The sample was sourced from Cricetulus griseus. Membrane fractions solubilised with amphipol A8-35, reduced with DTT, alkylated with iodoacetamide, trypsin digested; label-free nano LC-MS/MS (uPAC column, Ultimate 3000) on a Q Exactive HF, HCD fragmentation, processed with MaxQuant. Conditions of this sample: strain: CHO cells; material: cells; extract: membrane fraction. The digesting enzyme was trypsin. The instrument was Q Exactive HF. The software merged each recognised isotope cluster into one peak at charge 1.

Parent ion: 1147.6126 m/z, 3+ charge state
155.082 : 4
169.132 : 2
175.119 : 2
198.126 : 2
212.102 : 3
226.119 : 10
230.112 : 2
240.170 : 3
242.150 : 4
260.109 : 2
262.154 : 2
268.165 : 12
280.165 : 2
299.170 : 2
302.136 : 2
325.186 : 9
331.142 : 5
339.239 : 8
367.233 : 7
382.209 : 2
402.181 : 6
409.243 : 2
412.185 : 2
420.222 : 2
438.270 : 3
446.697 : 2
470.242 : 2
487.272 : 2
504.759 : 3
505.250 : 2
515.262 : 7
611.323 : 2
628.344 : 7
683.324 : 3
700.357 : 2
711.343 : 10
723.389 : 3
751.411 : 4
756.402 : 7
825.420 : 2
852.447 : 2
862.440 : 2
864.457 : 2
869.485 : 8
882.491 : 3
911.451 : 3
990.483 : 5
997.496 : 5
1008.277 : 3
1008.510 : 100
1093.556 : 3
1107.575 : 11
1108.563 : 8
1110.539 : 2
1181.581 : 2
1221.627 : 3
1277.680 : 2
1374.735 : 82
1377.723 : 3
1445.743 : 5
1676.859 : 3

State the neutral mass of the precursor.
(m/z − 1.00728) × 3 = 3439.816 Da.

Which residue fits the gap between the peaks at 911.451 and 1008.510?
Here the gap is 97.059, a match for proline (P) with its residue mass of 97.053.

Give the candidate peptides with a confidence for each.
AMQALLQIQQGLQTLQTEAPGLVPSLGSFGTSR
How sure: 99%

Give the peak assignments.
155.082 [internal PG] | 175.119 [y1] | 212.102 [internal QT-H2O] | 226.119 [internal APG] | 230.112 [internal QT] | 242.150 [internal LQ] | 262.154 [y2] | 268.165 [internal PGL] | 299.170 [internal QGL] | 302.136 [internal TEA] | 331.142 [b3] | 367.233 [internal PGLV] | 402.181 [b4] | 420.222 [y4] | 487.272 [a5] | 504.759 [y10++] | 515.262 [b5] | 611.323 [b6-NH3] | 628.344 [b6] | 711.343 [y7] | 723.389 [y15++] | 756.402 [b7] | 869.485 [b8] | 911.451 [y9] | 990.483 [y10-H2O] | 1008.510 [y10] | 1107.575 [y11] | 1108.563 [b10-NH3] | 1277.680 [y13] | 1374.735 [y14] | 1676.859 [y32-NH3++]

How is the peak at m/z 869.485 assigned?
What appears at m/z 869.485 is b8, namely the first 8 residues (AMQALLQI), charge 1+.